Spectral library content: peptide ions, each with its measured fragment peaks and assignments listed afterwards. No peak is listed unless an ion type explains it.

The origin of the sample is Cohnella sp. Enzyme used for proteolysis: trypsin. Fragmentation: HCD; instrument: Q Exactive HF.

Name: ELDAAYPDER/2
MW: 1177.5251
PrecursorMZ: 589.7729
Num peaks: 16
102.055 60 a1
136.076 53 imm. Y
158.093 18 y1-NH3
175.119 94 y1
215.139 100 a2
225.123 46 b2-H2O
243.135 14 b2
304.162 93 y2
340.151 47 y5^2+
358.161 21 b3
482.228 33 b5-H2O
516.241 86 y4
679.307 72 y5
750.343 63 y6
821.382 39 y7
936.397 60 y8
Match probability: 0.99

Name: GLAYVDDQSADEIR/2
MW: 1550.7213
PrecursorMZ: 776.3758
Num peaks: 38
101.071 7 imm. Q
102.056 8 imm. E
136.076 36 imm. Y
143.119 19 a2
159.077 3 int(SA)
171.113 42 b2
175.120 20 y1
185.130 3 int(LA)
207.113 12 int(AY-CO)
235.108 20 int(AY)
235.145 16 int(YV-CO)
242.150 67 b3
263.140 9 int(YV)
288.203 12 y2
377.219 21 a4
378.167 4 int(YVD)
405.214 15 b4
417.246 10 y3
449.201 3 int(AYVD)
476.288 9 a5
504.281 7 b5
532.273 6 y4
565.264 3 y10-H2O^2+
603.311 12 y5
647.284 3 y11-NH3^2+
655.801 4 y11^2+
690.344 24 y6
734.340 4 b7
767.860 13 p-NH3^2+
801.378 7 y7-NH3
818.404 21 y7
933.430 27 y8
1030.448 5 y9-H2O
1031.425 6 y9-NH3
1048.455 100 y9
1147.527 54 y10
1310.589 21 y11
1381.625 8 y12
Match probability: 0.99

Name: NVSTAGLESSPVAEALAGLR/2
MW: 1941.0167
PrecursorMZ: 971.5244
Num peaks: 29
175.119 34 y1
186.124 44 a2
214.119 57 b2
283.140 11 b3-H2O
301.152 11 b3
317.146 10 int(STAG)
345.224 23 y3
384.189 16 b4-H2O
397.209 10 int(PVAE)
416.267 15 y4
455.223 19 b5-H2O
513.236 12 b6-NH3
530.260 15 b6
600.391 15 y6
626.310 10 b7-NH3
643.340 14 b7
729.417 10 y7
800.458 11 y8
946.459 85 b10
963.021 14 p-NH3^2+
996.586 100 y10
1083.630 30 y11
1170.649 63 y12
1299.694 75 y13
1412.776 18 y14
1413.771 22 y14 isotope
1469.792 52 y15
1508.733 12 b16-H2O
1540.833 26 y16
Match probability: 0.99